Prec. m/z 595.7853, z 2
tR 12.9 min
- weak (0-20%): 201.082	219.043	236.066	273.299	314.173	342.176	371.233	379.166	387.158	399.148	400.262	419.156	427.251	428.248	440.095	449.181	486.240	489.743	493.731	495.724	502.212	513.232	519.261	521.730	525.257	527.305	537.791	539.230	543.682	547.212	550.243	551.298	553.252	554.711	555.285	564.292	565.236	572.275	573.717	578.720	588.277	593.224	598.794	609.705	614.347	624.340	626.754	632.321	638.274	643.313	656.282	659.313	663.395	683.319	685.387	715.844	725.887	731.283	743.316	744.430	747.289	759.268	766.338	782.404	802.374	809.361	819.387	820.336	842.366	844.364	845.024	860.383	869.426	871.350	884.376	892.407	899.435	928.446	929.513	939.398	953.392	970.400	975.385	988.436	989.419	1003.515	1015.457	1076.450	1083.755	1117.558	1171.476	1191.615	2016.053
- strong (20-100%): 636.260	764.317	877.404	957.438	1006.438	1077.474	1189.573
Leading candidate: IAELQAEC(+57.02)EK
Match confidence: 99%
Formula: C49H83N13O19S; Calculated mass: 1189.5649 Da; Matched intensity: 40%; Cleavages seen: 6 of 9; Observed mass: 1189.556 Da; Order not fixed by the main ion series: E7-K10
Fragment annotation:
m/z 1006.438: y8
m/z 636.260: y5
m/z 877.404: y7
m/z 764.317: y6
m/z 1077.474: y9
m/z 747.289: y6-NH3
m/z 565.236: y4
m/z 989.419: y8-NH3
m/z 547.212: y4-H2O
m/z 314.173: b3
m/z 427.251: b4
m/z 419.156: y3-NH3
m/z 860.383: y7-NH3
m/z 988.436: y8-H2O

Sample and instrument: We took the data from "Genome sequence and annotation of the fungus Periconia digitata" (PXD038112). Organism of origin: Periconia digitata. Digestion enzyme: trypsin. The experiment used timsTOF Pro as its mass spectrometer.